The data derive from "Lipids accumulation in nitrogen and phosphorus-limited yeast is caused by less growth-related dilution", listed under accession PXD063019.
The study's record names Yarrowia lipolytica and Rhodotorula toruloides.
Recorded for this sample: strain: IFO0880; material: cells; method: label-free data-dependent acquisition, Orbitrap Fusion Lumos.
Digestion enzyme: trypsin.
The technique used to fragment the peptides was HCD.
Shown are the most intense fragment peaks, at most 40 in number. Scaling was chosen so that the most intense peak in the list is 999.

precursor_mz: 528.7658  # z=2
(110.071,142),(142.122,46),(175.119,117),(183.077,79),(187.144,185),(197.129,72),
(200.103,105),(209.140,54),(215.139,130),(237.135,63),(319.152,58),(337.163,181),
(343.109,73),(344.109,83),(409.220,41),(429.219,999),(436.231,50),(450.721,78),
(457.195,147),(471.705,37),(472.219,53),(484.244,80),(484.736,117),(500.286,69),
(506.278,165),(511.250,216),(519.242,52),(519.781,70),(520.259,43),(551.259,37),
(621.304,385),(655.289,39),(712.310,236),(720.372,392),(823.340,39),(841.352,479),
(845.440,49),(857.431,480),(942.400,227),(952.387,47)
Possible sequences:
1) AQHVDMSIR (prob. 0.99)
Mods: none | Precursor mass error: -1.1 ppm | Explained intensity: 59% | Observed mass: 1055.517 Da | Order not shown by the fragments: A1-Q2, M6-I8
Annotated peaks: {"110.071": "immonium H", "175.119": "y_1", "183.077": "b_2-NH3", "200.103": "b_2", "209.140": "int. HV-CO", "237.135": "int. HV", "319.152": "b_3-H2O", "337.163": "b_3", "429.219": "y_7^2+", "436.231": "b_4", "484.244": "y_8-H2O^2+", "484.736": "y_8-NH3^2+", "506.278": "y_4", "520.259": "p-NH3^2+", "551.259": "b_5", "621.304": "y_5", "720.372": "y_6", "857.431": "y_7"}